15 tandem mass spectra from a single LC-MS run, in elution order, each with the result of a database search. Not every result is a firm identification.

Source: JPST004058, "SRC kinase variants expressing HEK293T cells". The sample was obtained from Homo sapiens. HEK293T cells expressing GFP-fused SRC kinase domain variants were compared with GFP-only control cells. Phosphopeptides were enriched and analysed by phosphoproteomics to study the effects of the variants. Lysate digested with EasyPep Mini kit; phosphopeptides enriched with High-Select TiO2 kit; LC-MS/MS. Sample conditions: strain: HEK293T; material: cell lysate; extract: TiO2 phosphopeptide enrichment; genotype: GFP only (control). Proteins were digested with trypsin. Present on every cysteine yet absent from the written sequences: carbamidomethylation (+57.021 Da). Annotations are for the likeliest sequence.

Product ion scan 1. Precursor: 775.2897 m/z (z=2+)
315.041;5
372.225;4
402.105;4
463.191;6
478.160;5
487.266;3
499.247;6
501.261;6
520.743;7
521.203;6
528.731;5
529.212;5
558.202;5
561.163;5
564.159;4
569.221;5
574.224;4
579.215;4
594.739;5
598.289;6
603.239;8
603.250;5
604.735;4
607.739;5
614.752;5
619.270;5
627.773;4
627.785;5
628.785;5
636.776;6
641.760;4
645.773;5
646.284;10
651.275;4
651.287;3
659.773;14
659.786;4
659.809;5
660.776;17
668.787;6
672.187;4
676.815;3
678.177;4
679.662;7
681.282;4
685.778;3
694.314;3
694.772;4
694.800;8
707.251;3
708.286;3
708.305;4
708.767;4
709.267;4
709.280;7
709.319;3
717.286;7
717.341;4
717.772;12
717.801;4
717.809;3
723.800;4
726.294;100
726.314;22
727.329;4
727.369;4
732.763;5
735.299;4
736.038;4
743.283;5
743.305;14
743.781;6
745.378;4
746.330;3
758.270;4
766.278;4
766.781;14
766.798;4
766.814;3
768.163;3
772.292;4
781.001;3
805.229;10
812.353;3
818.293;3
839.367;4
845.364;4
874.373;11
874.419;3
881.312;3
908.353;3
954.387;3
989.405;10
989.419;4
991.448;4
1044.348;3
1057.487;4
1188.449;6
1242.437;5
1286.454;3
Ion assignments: 561.163 (y4) | 805.229 (y6 +ED) | 717.772 (y11++) | 372.225 (b3 +DKK) | 874.373 (b7) | 989.405 (b8 +D) | 708.767 (b11++ +M(+15.99)S(+79.97)L) | 463.191 (y4-H3PO4) | 707.251 (y6-H3PO4) | 1242.437 (y10-CH4SO) | 604.735 (y10-H3PO4++) | 668.787 (y11-H3PO4++) | 709.267 (y11-NH3++) | 598.289 (b5-H2O) | 727.329 (b6-H2O) | 603.239 (b10-H3PO4++) | 659.773 (b11-H3PO4++) | 726.294 (p-H3PO4++) | 743.283 (p-CH4SO++) | 766.278 (p-H2O++) | 743.781 (p-CH4SO++ isotope)
Putative peptide: DKKDEEEDM(+15.99)S(+79.97)LD
Conf.: 0.99
Elemental formula: C57H93N14O32PS; Precursor error: +7.1 ppm

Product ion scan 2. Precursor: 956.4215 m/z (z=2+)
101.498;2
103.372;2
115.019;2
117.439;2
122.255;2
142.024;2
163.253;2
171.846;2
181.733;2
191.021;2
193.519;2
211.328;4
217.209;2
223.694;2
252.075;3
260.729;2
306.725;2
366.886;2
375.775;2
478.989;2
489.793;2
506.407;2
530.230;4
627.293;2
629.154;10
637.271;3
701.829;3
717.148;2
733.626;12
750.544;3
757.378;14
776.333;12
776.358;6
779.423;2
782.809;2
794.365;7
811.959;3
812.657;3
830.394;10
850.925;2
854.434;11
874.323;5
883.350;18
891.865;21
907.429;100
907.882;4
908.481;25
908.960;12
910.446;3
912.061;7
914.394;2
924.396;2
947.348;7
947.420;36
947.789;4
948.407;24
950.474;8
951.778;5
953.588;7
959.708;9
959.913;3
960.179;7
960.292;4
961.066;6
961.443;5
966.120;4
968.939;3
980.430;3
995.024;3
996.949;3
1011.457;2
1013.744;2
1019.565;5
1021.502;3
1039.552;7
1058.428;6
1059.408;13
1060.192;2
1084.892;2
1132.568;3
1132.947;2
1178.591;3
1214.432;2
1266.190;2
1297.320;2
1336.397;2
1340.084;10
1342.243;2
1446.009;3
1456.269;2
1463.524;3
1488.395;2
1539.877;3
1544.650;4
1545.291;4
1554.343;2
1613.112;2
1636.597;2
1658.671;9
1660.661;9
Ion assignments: 757.378 (y7) | 854.434 (y8 +P) | 1658.671 (y16) | 874.323 (b8) | 1021.502 (y10-NH3) | 776.333 (b8-H3PO4) | 907.429 (p-H3PO4++) | 947.420 (p-H2O++)
Putative peptide: RPDHSGGS(+79.97)PSPPTSEPAR
Conf.: 0.40
Could also be: RPDHS(+79.97)GGSPSPPTSEPAR (confidence 0.15); RPDHSGGSPS(+79.97)PPTSEPAR (confidence 0.05); none of these (confidence 0.40)
The fragments leave the site open.

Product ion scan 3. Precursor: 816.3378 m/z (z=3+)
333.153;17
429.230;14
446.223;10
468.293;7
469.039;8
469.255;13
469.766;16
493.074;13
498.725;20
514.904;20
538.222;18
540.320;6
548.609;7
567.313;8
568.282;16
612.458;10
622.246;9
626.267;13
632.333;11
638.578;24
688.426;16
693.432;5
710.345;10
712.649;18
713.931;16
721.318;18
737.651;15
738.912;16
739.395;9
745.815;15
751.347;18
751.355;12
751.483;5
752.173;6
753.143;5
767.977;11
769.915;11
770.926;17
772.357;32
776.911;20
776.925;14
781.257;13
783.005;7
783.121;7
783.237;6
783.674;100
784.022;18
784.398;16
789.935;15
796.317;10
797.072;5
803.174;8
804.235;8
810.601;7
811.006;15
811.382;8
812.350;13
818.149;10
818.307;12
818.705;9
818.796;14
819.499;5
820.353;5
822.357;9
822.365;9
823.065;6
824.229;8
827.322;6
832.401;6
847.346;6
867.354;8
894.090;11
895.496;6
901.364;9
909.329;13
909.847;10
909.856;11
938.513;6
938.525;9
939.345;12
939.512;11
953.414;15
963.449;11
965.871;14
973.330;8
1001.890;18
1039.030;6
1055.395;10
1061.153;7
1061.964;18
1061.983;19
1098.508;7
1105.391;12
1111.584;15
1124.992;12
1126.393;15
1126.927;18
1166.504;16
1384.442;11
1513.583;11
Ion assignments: 446.223 (y4) | 832.401 (y8) | 1098.508 (y10 +HE) | 827.322 (y15++) | 333.153 (b5++) | 909.329 (b15++) | 965.871 (b16++ +L) | 567.313 (b5-H3PO4) | 626.267 (b11-H3PO4++) | 783.674 (p-H3PO4+++)
Putative peptide: RQRGS(+79.97)ETGS(+79.97)ETHESDLAPSDK
Conf.: 0.30
Could also be: RQRGS(+79.97)ETGSET(+79.97)HESDLAPSDK (confidence 0.20); RQRGSETGS(+79.97)ET(+79.97)HESDLAPSDK (confidence 0.15); RQRGS(+79.97)ET(+79.97)GSETHESDLAPSDK (confidence 0.15); none of these (confidence 0.20)
The fragments leave the site open.

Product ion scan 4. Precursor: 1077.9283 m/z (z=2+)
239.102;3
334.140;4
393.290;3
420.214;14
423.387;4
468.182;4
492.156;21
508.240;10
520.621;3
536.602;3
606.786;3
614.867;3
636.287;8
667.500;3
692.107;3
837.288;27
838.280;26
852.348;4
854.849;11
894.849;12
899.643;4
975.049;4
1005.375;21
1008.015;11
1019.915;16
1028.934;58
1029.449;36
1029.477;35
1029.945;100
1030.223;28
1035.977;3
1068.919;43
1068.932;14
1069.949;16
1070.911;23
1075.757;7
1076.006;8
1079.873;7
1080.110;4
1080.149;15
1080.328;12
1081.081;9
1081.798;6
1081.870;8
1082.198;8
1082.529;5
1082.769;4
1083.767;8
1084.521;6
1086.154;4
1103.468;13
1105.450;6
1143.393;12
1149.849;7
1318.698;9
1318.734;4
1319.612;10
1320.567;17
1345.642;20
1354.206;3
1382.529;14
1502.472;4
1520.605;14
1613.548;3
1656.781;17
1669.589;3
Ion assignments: 420.214 (y4) | 636.287 (y6 +ES) | 508.240 (y9++ +EIH) | 492.156 (b4) | 837.288 (b7 +ETD) | 1382.529 (b12) | 1084.521 (y10-H2O) | 854.849 (b16-H3PO4++) | 894.849 (b16-H2O++) | 1028.934 (p-H3PO4++) | 1068.919 (p-H2O++)
Putative peptide: (-17.03)-QRGS(+79.97)ETDTDSEIHESASDK
Conf.: 0.65
Could also be: (-17.03)-QRGSET(+79.97)DTDSEIHESASDK (confidence 0.20); none of these (confidence 0.15)
The fragments leave the site open.

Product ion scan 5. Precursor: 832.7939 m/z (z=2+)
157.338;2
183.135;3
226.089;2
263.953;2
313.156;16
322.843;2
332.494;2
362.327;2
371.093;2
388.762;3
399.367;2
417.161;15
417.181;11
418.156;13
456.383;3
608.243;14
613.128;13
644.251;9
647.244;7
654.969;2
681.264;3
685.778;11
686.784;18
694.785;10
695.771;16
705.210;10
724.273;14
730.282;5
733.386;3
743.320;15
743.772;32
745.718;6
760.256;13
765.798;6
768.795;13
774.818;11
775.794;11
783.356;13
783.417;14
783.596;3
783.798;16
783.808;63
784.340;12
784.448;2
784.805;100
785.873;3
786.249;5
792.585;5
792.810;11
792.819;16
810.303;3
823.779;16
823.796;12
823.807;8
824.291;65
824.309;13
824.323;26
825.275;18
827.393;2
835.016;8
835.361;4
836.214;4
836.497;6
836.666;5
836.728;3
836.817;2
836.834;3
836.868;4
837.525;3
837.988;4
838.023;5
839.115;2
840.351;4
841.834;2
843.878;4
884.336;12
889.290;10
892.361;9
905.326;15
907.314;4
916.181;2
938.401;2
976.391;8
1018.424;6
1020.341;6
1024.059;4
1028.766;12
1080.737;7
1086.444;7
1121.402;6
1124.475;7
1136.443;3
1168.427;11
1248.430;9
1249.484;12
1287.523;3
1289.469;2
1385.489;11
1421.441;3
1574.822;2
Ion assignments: 417.161 (y3 +HTC) | 647.244 (y5 +TE) | 905.326 (y7 +EE) | 1421.441 (y11) | 760.256 (b6) | 889.290 (b7 +E) | 1248.430 (b10 +ETE) | 1385.489 (b11 +H) | 743.772 (b12++ +T) | 313.156 (b3-H3PO4) | 1287.523 (b11-H3PO4) | 644.251 (b11-H3PO4++) | 694.785 (b12-H3PO4++) | 783.798 (p-H3PO4++) | 823.779 (p-H2O++) | 824.291 (p-NH3++)
Putative peptide: RSS(+79.97)MSMEETEHTC
Conf.: 0.70
Could also be: RSSMS(+79.97)MEETEHTC (confidence 0.15); RS(+79.97)SMSMEETEHTC (confidence 0.10)
The fragments leave the site open.

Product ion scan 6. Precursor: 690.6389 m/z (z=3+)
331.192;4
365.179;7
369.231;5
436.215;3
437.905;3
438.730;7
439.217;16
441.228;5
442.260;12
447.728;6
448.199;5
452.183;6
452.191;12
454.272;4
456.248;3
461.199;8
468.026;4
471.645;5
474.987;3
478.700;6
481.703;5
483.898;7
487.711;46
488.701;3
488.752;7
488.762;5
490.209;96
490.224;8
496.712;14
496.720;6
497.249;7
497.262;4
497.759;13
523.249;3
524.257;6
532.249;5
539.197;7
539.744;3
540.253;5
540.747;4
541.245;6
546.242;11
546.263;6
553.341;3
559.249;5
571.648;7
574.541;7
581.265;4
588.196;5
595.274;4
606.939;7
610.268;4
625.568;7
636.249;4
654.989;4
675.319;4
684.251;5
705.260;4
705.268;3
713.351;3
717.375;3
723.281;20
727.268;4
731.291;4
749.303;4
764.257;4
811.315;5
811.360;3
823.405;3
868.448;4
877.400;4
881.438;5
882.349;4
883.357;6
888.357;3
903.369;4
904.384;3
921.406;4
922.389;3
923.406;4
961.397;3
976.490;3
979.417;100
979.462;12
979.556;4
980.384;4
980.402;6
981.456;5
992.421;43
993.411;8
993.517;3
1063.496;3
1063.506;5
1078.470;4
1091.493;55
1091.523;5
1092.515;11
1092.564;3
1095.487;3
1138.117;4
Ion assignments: 442.260 (y4) | 811.315 (y7 +SDS(+79.97)) | 882.349 (y8 +A) | 979.417 (y9 +P) | 490.209 (y9++) | 1078.470 (y10 +V) | 539.744 (y10++) | 539.197 (b4) | 636.249 (b5 +P) | 723.281 (b6 +S) | 461.199 (b8++ +PT) | 992.421 (b9 +A) | 496.712 (b9++) | 1091.493 (b10 +V) | 546.242 (b10++) | 713.351 (y7-H3PO4) | 881.438 (y9-H3PO4) | 961.397 (y9-H2O) | 481.703 (y9-NH3++) | 717.375 (y15-H3PO4++) | 441.228 (b4-H3PO4) | 705.268 (b6-H2O) | 823.405 (b8-H3PO4) | 903.369 (b8-H2O) | 452.191 (b8-H2O++) | 447.728 (b9-H3PO4++) | 487.711 (b9-H2O++) | 993.517 (b10-H3PO4) | 497.262 (b10-H3PO4++) | 1063.496 (a10)
Putative peptide: RS(+79.97)SQPSPTAVPASDS(+79.97)PPTK
Conf.: 0.35
Could also be: RSS(+79.97)QPSPTAVPASDS(+79.97)PPTK (confidence 0.35); RS(+79.97)SQPSPTAVPAS(+79.97)DSPPTK (confidence 0.10); RSS(+79.97)QPSPTAVPAS(+79.97)DSPPTK (confidence 0.10)
The fragments leave the site open.

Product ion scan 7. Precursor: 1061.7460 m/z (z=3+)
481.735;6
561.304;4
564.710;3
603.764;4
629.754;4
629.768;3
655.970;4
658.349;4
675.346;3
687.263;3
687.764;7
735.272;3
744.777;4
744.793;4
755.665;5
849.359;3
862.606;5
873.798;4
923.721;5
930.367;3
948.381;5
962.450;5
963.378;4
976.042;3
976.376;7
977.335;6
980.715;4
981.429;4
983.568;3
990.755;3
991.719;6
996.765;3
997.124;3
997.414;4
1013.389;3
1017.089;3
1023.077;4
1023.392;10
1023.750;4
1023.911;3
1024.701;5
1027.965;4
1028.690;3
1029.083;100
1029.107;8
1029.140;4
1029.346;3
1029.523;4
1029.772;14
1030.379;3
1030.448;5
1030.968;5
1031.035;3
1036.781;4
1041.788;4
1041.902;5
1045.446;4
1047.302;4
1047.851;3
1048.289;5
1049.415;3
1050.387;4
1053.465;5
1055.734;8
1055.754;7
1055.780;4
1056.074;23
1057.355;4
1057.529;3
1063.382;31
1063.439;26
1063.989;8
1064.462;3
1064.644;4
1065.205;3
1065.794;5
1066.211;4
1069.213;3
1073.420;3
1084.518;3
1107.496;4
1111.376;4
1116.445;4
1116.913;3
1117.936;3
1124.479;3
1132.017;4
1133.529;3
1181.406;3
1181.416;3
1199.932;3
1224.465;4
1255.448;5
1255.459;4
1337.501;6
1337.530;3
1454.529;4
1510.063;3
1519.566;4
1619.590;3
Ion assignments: 561.304 (y4) | 675.346 (y5 +N) | 962.450 (y8 +GTE) | 481.735 (y8++) | 629.754 (y10++ +ES(+79.97)) | 687.263 (y11++ +D) | 744.777 (y12++ +D) | 930.367 (y15++ +EIE) | 1023.392 (y17++ +EG) | 1116.445 (y19++ +GE) | 1199.932 (y20++ +S(+79.97)) | 1337.501 (y22++ +KF) | 976.042 (y24+++ +HD) | 963.378 (b16++) | 1111.376 (b18++ +ES(+79.97)) | 1454.529 (b24++) | 1224.465 (y21-H3PO4++) | 1181.416 (b20-H2O++) | 1510.063 (b25-H2O++) | 1029.083 (p-H3PO4+++) | 1055.734 (p-H2O+++) | 1056.074 (p-NH3+++) | 976.376 (y24+++ isotope)
Putative peptide: WAHDKFS(+79.97)GEEGEIEDDES(+79.97)GTENREEK
Conf.: 0.95
Elemental formula: C125H185N35O59P2; Precursor error: +4.2 ppm

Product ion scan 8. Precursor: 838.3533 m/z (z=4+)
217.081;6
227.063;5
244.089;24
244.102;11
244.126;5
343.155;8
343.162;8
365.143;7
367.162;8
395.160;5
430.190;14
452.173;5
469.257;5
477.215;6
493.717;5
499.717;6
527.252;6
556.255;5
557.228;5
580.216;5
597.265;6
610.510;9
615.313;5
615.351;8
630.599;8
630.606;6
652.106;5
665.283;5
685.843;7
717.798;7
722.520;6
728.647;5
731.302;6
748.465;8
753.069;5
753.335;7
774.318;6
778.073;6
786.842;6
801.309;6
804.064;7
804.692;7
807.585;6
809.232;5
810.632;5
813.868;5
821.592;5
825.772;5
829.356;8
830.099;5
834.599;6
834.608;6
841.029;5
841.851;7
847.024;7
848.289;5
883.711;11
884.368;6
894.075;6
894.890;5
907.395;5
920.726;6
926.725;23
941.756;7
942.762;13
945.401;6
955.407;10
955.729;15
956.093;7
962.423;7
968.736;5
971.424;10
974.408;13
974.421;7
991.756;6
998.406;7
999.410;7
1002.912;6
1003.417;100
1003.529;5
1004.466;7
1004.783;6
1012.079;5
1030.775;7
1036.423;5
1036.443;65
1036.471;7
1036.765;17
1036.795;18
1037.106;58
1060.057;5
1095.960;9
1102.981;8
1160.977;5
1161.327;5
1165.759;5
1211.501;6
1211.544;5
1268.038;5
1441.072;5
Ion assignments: 615.351 (y6) | 894.890 (y15++) | 945.401 (y16++ +T) | 630.606 (y16+++) | 1002.912 (y17++ +D) | 1095.960 (y18++ +W) | 1268.038 (y21++ +NTE) | 883.711 (y22+++ +N) | 907.395 (y23+++ +A) | 955.407 (y25+++ +SG) | 974.408 (y26+++ +G) | 1003.417 (y27+++ +S) | 1036.443 (y28+++ +V) | 244.089 (b2 +DQ) | 343.162 (b3 +V) | 430.190 (b4 +S) | 244.126 (y2-NH3) | 227.063 (b2-NH3) | 557.228 (b6-NH3) | 813.868 (p-H3PO4++++)
Putative peptide: DQVSGSGANNTEWDTGY(+79.97)DSDERRDAPSVNK
Conf.: 0.85
Could also be: none of these (confidence 0.15)
Elemental formula: C132H201N42O59P; Precursor error: +2.5 ppm

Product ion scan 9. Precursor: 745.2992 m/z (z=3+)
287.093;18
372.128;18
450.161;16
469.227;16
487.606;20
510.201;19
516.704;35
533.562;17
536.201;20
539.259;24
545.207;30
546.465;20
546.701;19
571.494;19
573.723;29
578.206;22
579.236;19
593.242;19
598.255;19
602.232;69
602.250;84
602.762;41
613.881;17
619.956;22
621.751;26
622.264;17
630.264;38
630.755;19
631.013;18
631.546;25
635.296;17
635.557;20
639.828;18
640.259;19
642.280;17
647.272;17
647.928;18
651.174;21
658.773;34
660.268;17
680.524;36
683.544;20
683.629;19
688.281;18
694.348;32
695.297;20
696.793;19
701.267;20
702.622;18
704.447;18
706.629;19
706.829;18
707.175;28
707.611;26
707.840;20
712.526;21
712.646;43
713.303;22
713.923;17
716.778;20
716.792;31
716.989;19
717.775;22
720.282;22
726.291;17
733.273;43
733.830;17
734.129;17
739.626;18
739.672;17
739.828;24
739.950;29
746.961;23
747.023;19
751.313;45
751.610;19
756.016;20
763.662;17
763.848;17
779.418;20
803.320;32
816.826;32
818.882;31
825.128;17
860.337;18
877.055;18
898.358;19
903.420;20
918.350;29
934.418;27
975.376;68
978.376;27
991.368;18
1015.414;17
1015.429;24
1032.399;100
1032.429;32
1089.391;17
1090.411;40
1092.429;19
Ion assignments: 602.232 (y4) | 733.273 (y5 +M) | 918.350 (y7 +GQ) | 1032.399 (y9 +GG) | 516.704 (y9++) | 372.128 (b3 +HSM(+15.99)) | 640.259 (b7) | 803.320 (b8 +Y) | 860.337 (b9 +G) | 975.376 (b10 +D) | 1089.391 (b11 +N) | 545.207 (b11++) | 630.264 (b13++ +LG) | 658.773 (b14++ +G) | 751.313 (b16++ +GQ) | 816.826 (b17++ +M) | 536.201 (b11-H2O++) | 593.242 (b12-NH3++) | 621.751 (b13-NH3++) | 712.646 (p-H3PO4+++) | 739.626 (p-NH3+++) | 450.161 (internal YGDN)
Putative peptide: HSM(+15.99)GPGGYGDNLGGGQMY(+79.97)SPR
Conf.: 0.70
Could also be: HSM(+15.99)GPGGYGDNLGGGQMYS(+79.97)PR (confidence 0.25)
The fragments leave the site open.

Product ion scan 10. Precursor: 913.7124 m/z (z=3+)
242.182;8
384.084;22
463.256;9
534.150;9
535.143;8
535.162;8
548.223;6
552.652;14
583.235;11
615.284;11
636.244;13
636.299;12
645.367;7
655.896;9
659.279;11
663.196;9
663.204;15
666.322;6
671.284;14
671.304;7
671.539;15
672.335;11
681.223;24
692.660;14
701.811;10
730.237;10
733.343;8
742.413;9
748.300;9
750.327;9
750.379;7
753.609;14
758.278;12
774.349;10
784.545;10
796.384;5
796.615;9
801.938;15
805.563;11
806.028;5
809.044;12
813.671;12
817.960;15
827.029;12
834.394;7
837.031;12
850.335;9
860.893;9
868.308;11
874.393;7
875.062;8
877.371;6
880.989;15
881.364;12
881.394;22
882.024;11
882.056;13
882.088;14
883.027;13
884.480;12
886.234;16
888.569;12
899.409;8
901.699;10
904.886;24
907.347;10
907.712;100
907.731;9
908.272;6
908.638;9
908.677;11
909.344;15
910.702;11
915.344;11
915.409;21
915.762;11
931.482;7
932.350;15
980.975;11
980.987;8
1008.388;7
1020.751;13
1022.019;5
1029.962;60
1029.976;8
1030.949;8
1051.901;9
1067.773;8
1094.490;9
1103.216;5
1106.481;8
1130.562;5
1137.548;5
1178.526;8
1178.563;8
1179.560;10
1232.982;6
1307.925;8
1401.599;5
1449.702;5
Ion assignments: 774.349 (y11++) | 1029.962 (y17++) | 1094.490 (y18++ +E) | 1178.526 (y20++ +PA) | 384.084 (b3 +ESS(+79.97)) | 681.223 (b6 +PAE) | 1449.702 (y11-H3PO4) | 980.975 (y17-H3PO4++) | 534.150 (b5-H2O) | 583.235 (b6-H3PO4) | 663.204 (b6-H2O) | 904.886 (b17-H3PO4++) | 907.712 (p-H2O+++)
Putative peptide: ESS(+79.97)PAEPSQAGAYDRLS(+79.97)PHHWEK
Conf.: 0.45
Could also be: ES(+79.97)SPAEPSQAGAYDRLS(+79.97)PHHWEK (confidence 0.10); none of these (confidence 0.45)
The fragments leave the site open.

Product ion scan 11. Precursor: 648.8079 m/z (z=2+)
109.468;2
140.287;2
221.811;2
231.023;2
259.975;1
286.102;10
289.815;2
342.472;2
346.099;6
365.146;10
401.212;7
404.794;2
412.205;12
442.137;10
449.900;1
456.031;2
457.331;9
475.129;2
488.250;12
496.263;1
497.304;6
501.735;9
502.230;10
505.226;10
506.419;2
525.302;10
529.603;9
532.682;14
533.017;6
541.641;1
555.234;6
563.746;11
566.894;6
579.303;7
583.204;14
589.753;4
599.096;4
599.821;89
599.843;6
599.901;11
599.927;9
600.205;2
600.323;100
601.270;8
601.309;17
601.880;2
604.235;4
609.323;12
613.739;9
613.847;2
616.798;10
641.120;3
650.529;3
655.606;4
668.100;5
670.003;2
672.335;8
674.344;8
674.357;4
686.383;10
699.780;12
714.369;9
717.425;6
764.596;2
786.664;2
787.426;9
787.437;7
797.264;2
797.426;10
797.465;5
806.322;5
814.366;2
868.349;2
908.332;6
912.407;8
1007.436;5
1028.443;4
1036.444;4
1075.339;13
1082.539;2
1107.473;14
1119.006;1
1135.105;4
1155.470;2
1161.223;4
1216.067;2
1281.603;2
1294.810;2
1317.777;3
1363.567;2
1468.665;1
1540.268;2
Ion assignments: 401.212 (y3 +PER) | 488.250 (y4 +S) | 674.344 (y6 +VS) | 787.426 (y7 +I) | 412.205 (b3-H3PO4) | 525.302 (b4-H3PO4) | 599.821 (p-H3PO4++)
Putative peptide: RWS(+79.97)IVSSPER
Conf.: 0.90
Elemental formula: C53H86N17O19P; Precursor error: -0.9 ppm

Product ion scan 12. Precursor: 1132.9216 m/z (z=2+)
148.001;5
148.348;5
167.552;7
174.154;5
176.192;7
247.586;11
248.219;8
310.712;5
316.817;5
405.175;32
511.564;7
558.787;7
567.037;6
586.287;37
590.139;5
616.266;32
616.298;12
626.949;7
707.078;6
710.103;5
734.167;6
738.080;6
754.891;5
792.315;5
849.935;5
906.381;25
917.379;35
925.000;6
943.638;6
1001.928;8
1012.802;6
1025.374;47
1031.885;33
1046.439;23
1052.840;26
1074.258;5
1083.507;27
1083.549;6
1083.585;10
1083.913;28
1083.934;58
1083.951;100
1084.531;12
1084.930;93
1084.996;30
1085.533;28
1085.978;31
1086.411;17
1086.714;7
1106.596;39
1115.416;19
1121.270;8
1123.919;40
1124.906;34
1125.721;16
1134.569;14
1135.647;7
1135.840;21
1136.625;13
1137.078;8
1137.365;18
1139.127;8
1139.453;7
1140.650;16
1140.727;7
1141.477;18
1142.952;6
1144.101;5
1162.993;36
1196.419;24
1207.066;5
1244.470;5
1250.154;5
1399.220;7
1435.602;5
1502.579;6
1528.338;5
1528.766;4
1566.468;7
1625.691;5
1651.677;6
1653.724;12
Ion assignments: 586.287 (y4) | 917.379 (y7 +SED) | 1046.439 (y8 +E) | 1025.374 (y15++) | 616.266 (b5) | 1196.419 (y9-NH3) | 1083.934 (p-H3PO4++) | 1123.919 (p-H2O++)
Putative peptide: TNREDCFES(+79.97)ESEDEFYK
Conf.: 0.80
Could also be: T(+79.97)NREDCFESESEDEFYK (confidence 0.05); none of these (confidence 0.15)
The fragments leave the site open.

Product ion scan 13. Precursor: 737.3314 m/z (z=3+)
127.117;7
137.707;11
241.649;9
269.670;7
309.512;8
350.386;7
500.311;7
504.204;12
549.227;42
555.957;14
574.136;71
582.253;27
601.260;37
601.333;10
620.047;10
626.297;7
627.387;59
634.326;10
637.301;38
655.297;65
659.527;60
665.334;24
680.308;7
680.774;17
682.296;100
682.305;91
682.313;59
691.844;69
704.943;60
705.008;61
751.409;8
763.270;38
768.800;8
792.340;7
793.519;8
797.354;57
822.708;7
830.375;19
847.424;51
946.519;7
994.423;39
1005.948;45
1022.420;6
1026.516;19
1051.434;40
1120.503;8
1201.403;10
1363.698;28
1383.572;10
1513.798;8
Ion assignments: 601.333 (y5) | 994.423 (y8 +S(+79.97)PE) | 1051.434 (y9 +G) | 682.296 (y12++ +PQS) | 797.354 (y14++ +MV) | 504.204 (b5) | 1383.572 (b13) | 830.375 (b8-NH3)
Putative peptide: NSSQSLMVPQSGS(+79.97)PEPESIR
Conf.: 0.70
Could also be: NSSQSLMVPQSGSPEPES(+79.97)IR (confidence 0.20)
The fragments leave the site open.

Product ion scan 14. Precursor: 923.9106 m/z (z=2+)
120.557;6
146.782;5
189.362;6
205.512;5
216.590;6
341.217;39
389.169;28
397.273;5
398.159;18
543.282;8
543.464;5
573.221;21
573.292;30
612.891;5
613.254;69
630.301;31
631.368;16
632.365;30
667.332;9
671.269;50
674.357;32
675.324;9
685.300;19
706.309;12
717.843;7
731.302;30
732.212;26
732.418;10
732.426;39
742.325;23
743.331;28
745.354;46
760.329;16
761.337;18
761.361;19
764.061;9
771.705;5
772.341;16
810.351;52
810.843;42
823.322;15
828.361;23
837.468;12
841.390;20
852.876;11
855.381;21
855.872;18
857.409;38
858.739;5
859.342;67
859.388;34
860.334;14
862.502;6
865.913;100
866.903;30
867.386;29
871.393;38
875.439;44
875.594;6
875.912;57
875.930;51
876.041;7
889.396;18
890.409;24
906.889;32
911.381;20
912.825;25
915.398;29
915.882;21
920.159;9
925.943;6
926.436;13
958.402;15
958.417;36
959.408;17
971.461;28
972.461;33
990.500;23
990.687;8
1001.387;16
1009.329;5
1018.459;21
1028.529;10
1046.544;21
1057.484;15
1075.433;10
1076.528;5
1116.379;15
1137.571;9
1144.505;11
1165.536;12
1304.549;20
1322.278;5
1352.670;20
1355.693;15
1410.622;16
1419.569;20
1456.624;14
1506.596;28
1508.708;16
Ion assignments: 671.269 (y5) | 859.342 (y7 +ST) | 958.417 (y8 +V) | 1057.484 (y9 +V) | 1144.505 (y10 +S) | 1304.549 (y11 +C) | 1419.569 (y12 +D) | 1506.596 (y13 +S) | 810.351 (y14++ +L) | 866.903 (y15++ +L) | 341.217 (b3 +NLL) | 543.282 (b5 +SD) | 889.396 (b8 +CSV) | 1456.624 (b13) | 573.292 (y5-H3PO4) | 761.361 (y7-H3PO4) | 1046.544 (y10-H3PO4) | 685.300 (b6-H2O) | 772.341 (b7-H2O) | 871.393 (b8-H2O) | 971.461 (b9-NH3) | 915.398 (p-NH3++) | 972.461 (b9-NH3 isotope)
Putative peptide: NLLSDCSVVSTS(+79.97)LEDK
Conf.: 0.95
Elemental formula: C72H124N19O33PS; Precursor error: -0.0 ppm

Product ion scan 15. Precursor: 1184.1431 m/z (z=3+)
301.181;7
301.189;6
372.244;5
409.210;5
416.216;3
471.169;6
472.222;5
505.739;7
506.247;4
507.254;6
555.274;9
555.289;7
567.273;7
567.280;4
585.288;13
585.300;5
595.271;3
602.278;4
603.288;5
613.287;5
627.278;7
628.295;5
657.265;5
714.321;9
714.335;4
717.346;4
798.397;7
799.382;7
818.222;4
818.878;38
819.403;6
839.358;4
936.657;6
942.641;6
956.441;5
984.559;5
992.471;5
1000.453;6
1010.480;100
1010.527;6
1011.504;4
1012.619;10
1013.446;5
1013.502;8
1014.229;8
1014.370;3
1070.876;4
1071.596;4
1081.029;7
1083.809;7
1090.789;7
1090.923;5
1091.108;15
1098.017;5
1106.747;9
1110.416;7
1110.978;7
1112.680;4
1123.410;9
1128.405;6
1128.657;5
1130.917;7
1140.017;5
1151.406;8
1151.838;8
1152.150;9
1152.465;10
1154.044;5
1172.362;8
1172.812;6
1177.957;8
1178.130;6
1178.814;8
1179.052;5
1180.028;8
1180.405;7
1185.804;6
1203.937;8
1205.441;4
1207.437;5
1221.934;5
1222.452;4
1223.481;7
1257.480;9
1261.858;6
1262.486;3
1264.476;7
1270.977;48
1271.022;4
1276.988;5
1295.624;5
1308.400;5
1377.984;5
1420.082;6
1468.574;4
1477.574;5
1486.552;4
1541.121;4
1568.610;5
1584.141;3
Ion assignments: 301.189 (y3 +PGK) | 416.216 (y4 +D) | 602.278 (y6 +DA) | 798.397 (y8 +PV) | 1010.480 (y10 +PD) | 505.739 (y10++) | 555.274 (y11++ +V) | 1295.624 (y12 +W) | 818.878 (y15++ +PED) | 585.288 (b6) | 714.335 (b7 +E) | 1000.453 (b10 +TGQ) | 992.471 (y10-H2O) | 567.280 (b6-H2O) | 1264.476 (b12-H2O) | 1178.130 (p-H2O+++) | 409.210 (internal VPDP) | 471.169 (internal EPED) | 595.271 (internal PDPVDA) | 627.278 (internal PEDWV)
Putative peptide: TDPASLETGQDS(+79.97)EDDSGEPEDWVPDPVDADPGK
Conf.: 0.45
Could also be: TDPASLETGQDSEDDS(+79.97)GEPEDWVPDPVDADPGK (confidence 0.25); TDPASLET(+79.97)GQDSEDDSGEPEDWVPDPVDADPGK (confidence 0.15)
The fragments leave the site open.